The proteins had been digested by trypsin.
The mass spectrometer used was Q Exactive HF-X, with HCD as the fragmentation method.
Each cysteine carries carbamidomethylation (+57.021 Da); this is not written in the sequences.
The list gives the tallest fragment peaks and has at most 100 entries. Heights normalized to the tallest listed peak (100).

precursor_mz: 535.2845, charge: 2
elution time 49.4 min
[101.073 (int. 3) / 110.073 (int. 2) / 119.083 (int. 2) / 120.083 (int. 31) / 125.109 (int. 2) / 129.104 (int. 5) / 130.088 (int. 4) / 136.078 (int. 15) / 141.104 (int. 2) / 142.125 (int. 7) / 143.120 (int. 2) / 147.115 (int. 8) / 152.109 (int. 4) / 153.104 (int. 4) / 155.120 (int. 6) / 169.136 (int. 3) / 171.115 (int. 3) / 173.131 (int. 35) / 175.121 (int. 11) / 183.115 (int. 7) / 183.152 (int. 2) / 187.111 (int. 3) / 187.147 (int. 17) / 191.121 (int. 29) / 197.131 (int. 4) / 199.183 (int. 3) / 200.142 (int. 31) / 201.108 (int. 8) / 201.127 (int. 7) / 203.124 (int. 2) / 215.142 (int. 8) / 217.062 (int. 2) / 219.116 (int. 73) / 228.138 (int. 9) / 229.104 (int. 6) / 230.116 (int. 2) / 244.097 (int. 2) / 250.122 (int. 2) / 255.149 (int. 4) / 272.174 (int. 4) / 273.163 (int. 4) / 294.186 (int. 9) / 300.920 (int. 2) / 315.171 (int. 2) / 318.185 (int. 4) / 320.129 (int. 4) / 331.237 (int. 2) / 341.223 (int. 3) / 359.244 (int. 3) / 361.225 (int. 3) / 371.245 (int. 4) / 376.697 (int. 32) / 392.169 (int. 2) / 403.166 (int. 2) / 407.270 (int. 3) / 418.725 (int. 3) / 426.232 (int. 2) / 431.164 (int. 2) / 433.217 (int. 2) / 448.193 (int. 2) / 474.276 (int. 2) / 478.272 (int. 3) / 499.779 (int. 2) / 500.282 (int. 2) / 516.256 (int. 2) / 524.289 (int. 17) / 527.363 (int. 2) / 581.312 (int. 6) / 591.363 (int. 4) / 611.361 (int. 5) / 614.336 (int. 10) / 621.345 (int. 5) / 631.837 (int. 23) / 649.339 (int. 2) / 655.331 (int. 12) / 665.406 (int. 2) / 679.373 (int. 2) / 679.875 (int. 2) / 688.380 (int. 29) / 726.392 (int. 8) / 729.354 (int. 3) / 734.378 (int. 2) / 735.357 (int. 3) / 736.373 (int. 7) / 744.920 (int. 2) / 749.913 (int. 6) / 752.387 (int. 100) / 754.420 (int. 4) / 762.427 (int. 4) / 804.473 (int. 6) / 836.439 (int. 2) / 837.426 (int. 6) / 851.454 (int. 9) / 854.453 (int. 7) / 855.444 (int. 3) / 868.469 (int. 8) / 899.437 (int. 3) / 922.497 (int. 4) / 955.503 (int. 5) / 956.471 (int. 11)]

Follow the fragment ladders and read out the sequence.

For precursor m/z 535.2845 and charge 2+: neutral mass 1068.554 Da.

We read the y series from the C-terminus, starting from water plus a proton (19.018):
y1 175.121: +156.103 = R
y3 361.225: +186.104 = maybe S + V; order not shown
y4 524.289: +163.064 = Y
y5 655.331: +131.042 = M
y6 752.387: +97.056 = P
y7 851.454: +99.067 = V
y8 922.497: +71.043 = A
Difference between MH+ and the last y ion: 147.06 = F

We read the b series from the N-terminus, starting from a proton (1.007):
b2 219.116: +218.109 = maybe A + F; order not shown
b3 318.185: +99.069 = V

Reading, N- to C-terminus: FAVPMY<gap 186.104>R (unresolved stretches are given as masses).

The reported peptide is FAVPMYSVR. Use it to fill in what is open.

SV weighs 186.100, for the gap of 186.104.
Total: 1068.543 Da calculated, 1068.554 Da from the precursor.

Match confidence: secure
Fragment ions: {"120.083": "Imm-F", "136.078": "Imm-Y", "143.120": "internal AV-CO", "169.136": "internal VP-CO", "171.115": "internal AV", "175.121": "y1", "187.111": "internal SV", "191.121": "a2", "197.131": "internal VP", "201.108": "b2-H2O", "219.116": "b2", "229.104": "internal PM", "318.185": "b3", "361.225": "y3", "376.697": "y6^2+", "392.169": "internal PMY", "426.232": "y7^2+", "524.289": "y4", "655.331": "y5", "734.378": "y6-H2O", "735.357": "y6-NH3", "752.387": "y6", "851.454": "y7", "922.497": "y8"}